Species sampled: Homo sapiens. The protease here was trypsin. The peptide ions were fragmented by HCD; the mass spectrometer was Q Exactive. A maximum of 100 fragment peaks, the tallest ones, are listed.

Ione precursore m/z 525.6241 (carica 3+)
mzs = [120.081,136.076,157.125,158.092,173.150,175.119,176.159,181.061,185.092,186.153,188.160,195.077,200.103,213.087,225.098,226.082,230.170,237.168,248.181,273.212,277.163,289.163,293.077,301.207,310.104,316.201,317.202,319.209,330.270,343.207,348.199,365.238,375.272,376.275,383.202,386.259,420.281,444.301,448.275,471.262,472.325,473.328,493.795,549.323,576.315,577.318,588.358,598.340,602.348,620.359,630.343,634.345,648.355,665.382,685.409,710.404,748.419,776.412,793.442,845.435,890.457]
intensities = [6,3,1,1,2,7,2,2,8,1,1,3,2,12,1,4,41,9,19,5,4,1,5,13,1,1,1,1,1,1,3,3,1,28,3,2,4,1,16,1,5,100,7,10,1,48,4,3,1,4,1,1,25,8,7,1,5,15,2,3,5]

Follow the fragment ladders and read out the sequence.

The precursor appears at m/z 525.6241 with charge 3+; its neutral mass is 1573.850 Da.

y series | from C-terminus | start H2O + H+ (19.018):
y1 376.275: +357.257 = K(+229.16)
y2 473.328: +97.053 = P
y3 588.358: +115.030 = D
y4 685.409: +97.051 = P
Going from the last y ion to the whole peptide (MH+): 889.45 = an open gap

For the b series, read from the N-terminus and start from a proton (1.007):
b1 301.207: +300.200 = A with the terminal +229.16
b2 448.275: +147.068 = F
b3 577.318: +129.043 = E
b4 648.355: +71.037 = A
b5 776.412: +128.057 = Q
b6 890.457: +114.045 = N

We match the spectrum to [+229.1629]-AFEAQNPDPK[+229.1629], calculated mass 1573.851 Da.

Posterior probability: 0.99
Fragment ions:
imm F: 120.081
int(PD-CO): 185.092
int(AQ): 200.103
int(PD): 213.087
intact tag: 230.170
y2 2+: 237.168
a1: 273.212
b1: 301.207
y4 2+: 343.207
y1: 376.275
a2: 420.281
b2: 448.275
y2: 473.328
a3: 549.323
b3: 577.318
y3: 588.358
a4: 620.359
b4-H2O: 630.343
b4: 648.355
y4: 685.409
a5: 748.419
b5: 776.412
b6: 890.457